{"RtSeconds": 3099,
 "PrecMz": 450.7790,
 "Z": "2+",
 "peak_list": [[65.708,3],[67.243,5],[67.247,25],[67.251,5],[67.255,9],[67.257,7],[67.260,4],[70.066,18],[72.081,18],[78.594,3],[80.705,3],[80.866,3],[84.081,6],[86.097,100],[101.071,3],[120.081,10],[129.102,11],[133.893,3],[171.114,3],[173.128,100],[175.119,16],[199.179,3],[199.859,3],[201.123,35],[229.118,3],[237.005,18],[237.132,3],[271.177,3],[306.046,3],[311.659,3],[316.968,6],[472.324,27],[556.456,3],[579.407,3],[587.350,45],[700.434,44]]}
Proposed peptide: SLIDALLR (confidence 95%)
Mods: none
Precursor error: -0.6 ppm
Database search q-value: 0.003
Fragment assignments:
imm(L/I): 86.097
a2: 173.128
y1: 175.119
b2: 201.123
internal ID: 229.118
y2-NH3: 271.177
y4: 472.324
y5: 587.350
y6: 700.434

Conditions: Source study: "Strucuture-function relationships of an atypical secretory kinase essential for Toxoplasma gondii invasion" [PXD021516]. Derived from Toxoplasma gondii GT1. Protein digestion was performed with trypsin. The mass spectrometer was Q Exactive Plus.